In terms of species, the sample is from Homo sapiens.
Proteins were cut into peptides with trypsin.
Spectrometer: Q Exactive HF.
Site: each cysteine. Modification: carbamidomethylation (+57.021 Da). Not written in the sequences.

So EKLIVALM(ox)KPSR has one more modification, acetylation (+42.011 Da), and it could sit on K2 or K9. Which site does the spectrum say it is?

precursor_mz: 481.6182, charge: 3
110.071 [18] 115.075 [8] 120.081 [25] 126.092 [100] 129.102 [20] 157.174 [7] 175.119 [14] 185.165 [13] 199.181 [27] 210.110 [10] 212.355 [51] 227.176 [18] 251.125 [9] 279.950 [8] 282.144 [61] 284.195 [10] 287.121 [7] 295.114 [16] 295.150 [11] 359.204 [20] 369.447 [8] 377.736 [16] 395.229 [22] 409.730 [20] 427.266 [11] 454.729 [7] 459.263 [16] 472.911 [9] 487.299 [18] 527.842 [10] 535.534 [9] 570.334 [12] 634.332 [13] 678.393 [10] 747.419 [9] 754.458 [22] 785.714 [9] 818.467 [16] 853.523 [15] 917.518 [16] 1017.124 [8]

The modification resides on K2; written in full, EK(ac)LIVALM(ox)KPSR. Agreement with y7 2+ at 409.730, y4 at 487.299 and y8 at 917.518 is found for K2 but not for K9.

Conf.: high
Fragment matches:
| m/z | ion |
|---|---|
| 126.092 | imm. K(ac)-NH3 |
| 282.144 | b2-H2O |
| 395.229 | b3-H2O |
| 754.458 | y7-CH4SO |
| 359.204 | y3 |
| 409.730 | y7 2+ |
| 487.299 | y4 |
| 917.518 | y8 |
| 818.467 | y7 |
| 459.263 | y8 2+ |
| 853.523 | y8-CH4SO |
| 175.119 | y1 |
| 634.332 | y5 |
| 570.334 | y5-CH4SO |
| 427.266 | y8-CH4SO 2+ |
| 284.195 | int(IVA) |
| 747.419 | y6 |